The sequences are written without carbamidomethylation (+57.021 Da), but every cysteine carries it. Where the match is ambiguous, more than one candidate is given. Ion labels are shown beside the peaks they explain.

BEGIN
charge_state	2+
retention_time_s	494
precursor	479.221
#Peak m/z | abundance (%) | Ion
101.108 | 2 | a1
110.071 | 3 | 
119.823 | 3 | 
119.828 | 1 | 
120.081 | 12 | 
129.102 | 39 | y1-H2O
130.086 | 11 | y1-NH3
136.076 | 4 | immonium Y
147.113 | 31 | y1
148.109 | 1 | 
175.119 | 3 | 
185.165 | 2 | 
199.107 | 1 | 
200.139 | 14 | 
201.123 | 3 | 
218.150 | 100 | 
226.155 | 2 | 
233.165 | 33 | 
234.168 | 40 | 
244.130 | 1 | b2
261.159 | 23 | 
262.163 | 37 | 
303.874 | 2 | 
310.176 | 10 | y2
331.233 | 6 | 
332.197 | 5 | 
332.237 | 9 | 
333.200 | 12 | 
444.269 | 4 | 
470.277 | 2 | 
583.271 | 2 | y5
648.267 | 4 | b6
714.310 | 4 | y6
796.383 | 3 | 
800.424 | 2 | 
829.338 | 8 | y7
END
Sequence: KDMASN[Deamidated]YK 75%; else none of these 25%
Neutral mass: 956.427 Da

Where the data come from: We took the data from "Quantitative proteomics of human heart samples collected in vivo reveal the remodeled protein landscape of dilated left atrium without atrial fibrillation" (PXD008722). The sample derives from Homo sapiens. The sample: material: right atrium biopsy; clinical group: mitral valve regurgitation; fraction: 11. Digestion enzyme: trypsin. Fragmentation: HCD; instrument: Q Exactive.